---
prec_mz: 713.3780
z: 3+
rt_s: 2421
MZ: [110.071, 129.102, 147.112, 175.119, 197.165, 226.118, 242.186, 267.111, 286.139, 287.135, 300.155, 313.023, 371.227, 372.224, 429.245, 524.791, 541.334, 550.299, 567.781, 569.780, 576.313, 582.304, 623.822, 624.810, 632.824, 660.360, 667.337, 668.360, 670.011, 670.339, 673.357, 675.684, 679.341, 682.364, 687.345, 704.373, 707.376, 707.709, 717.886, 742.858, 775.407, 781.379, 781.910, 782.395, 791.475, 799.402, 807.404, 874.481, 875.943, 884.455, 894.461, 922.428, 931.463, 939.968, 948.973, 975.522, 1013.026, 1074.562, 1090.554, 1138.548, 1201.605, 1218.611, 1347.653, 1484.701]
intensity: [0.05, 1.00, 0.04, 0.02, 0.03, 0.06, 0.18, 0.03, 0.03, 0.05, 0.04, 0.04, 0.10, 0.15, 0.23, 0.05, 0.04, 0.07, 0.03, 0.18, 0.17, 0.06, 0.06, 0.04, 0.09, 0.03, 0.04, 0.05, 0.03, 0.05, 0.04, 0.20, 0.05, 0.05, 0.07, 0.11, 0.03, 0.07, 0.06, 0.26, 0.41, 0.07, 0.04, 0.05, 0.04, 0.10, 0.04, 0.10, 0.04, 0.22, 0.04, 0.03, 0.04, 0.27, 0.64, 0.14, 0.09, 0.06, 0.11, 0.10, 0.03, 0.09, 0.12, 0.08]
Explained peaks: y1 (147.112); y3 (372.224); y4 (429.245); y5 (576.313); y6 (704.373); y7 (775.407); y8 (874.481); y9 (975.522); y10 (1090.554); y11 (1218.611); y12 (1347.653); y13 (1484.701); y13++ (742.858); y14++ (799.402); y16++ (884.455); y17++ (948.973); y18++ (1013.026); y18+++ (675.684); b2 (242.186); b3 (371.227); b5 (541.334); b7 (791.475); b9++ (524.791); b10++ (582.304); b11++ (632.824); b12++ (682.364); b13++ (717.886); b14++ (781.910); y1-H2O (129.102); y6-NH3 (687.345); y16-NH3++ (875.943); y17-H2O++ (939.968); b11-H2O++ (623.822); b12-H2O++ (673.357); prec-H2O+++ (707.376); prec-NH3+++ (707.709); internal PQ (226.118); internal HE (267.111); internal EGL (300.155); imm. H (110.071)
Match: LKEGLIHEQDTVAQFGPQK [99%]
Elemental formula: C95H152N26O30
Theoretical neutral mass: 2137.1168 Da
Bond coverage: 16 of 18
Protein match: Gamma-tubulin complex component 5 (TUBGCP5, Q96RT8)
Protein positions: 855-873
Protein's organism: Homo sapiens
Residues the ladder does not order: G4-L5, P17-Q18

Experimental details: Origin (species): Homo sapiens. Protease for the digest: trypsin. How were the ions fragmented? By HCD.